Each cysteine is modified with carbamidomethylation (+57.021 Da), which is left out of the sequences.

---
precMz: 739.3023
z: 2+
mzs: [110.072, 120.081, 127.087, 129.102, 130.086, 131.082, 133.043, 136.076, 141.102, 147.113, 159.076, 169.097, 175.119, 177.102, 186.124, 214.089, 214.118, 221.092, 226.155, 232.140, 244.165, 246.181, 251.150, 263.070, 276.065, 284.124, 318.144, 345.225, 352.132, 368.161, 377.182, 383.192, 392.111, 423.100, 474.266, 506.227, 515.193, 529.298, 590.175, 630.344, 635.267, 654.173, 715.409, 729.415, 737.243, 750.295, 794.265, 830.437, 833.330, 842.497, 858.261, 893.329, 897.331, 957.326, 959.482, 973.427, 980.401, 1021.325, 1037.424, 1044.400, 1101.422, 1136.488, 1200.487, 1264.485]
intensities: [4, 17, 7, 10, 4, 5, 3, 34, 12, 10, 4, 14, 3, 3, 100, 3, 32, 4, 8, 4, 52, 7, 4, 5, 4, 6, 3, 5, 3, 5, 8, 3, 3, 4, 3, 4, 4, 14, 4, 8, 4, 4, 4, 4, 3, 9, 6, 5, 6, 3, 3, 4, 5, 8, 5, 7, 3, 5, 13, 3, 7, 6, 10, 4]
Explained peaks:
120.081 immonium F
129.102 y1-18
130.086 y1-17
136.076 immonium Y
147.113 y1
186.124 a2
214.118 b2
221.092 YG internal
226.155 y2-18
244.165 y2
263.070 M[Oxidation]D internal
352.132 GFM[Oxidation] internal
368.161 YGF internal
377.182 b3
392.111 M[Oxidation]DE internal
506.227 y4
515.193 YGFM[Oxidation] internal
635.267 y5
750.295 y6
833.330 y7-64
897.331 y7
980.401 y8-64
1037.424 y9-64
1044.400 y8
1101.422 y9
1200.487 y10-64
1264.485 y10
Candidate: NVYGFM[Oxidation]DEM[Oxidation]DPK (99%)
Modifications: oxidation on M6 and oxidation on M9; Share of listed intensity explained: 65%; Protein: Reticulocalbin-3 (LOC118263435, A0A2H1WQL7); Protein positions: 131-142; Species: Spodoptera frugiperda; Order not fixed by the main ion series: N1-V2, M9-D10

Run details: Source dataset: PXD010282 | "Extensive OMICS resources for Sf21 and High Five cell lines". Species in the dataset: Spodoptera frugiperda and Trichoplusia ni. The protease used was trypsin. Charge deconvolution was applied to those fragments whose charge was readable.